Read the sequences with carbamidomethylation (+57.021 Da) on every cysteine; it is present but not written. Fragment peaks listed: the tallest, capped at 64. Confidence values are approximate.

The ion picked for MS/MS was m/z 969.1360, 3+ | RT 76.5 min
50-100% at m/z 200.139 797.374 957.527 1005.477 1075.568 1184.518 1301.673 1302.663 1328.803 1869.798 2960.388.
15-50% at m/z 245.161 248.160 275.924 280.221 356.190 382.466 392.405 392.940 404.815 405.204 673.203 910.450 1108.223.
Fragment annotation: y2 +TK (248.160); y7 (797.374); y8 +I (910.450); y10 +NC (1184.518); b3 +NLQ (356.190); a2 (200.139)
Assignment: NLQSIEDSVAHSDIVINCIGVDYDTK
Confidence in the match: 60%
Also possible: none
Measured neutral mass: 2904.386 Da

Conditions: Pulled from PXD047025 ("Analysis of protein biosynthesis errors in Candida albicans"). Taxonomy: Candida albicans. Sample details: strain: T0; genotype: wild type; material: cells; medium: YPD; time: exponential phase (OD 1.0-1.5). Digest: trypsin. The peptides were measured on Q Exactive.